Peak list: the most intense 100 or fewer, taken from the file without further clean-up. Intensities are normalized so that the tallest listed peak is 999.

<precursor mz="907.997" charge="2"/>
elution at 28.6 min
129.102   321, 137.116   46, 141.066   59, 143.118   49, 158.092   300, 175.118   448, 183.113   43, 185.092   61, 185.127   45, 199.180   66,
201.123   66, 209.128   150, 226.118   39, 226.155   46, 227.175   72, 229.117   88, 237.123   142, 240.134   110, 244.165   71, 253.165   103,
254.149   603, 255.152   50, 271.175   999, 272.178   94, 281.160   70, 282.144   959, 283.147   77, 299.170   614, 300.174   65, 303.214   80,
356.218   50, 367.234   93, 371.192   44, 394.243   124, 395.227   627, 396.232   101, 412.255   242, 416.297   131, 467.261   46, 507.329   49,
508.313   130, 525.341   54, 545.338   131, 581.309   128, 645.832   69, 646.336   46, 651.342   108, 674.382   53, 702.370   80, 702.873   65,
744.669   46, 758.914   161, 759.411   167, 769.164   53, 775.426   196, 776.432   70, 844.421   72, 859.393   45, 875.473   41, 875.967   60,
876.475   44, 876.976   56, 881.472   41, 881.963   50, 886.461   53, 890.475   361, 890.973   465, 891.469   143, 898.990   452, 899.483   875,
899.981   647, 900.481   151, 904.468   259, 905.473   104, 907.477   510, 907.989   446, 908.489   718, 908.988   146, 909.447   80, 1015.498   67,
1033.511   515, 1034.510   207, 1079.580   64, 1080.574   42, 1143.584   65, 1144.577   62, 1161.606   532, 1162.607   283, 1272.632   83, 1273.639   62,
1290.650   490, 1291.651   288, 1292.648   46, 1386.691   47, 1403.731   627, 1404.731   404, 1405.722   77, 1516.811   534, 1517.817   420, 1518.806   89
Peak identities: nothing assigned
Peptide matches: unassigned

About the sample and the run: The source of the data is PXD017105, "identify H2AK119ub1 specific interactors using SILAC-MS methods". The sample originates from Homo sapiens. SILAC-labelled 293T nuclear extract; pull-down with biotinylated H2A or H2AK119ub1 mononucleosomes on streptavidin beads; light and heavy eluates combined, in-gel digested; nano-LC-MS/MS on Easy nLC 1000 with Q Exactive. Sample conditions: strain: HEK293T; material: nuclear extract pull-down; extract: mononucleosome pull-down, in-gel digest; bait: H2AK119ub1 mononucleosome and unmodified H2A mononucleosome mixed. The proteins were cleaved with trypsin. Instrument = Q Exactive; fragmentation = HCD.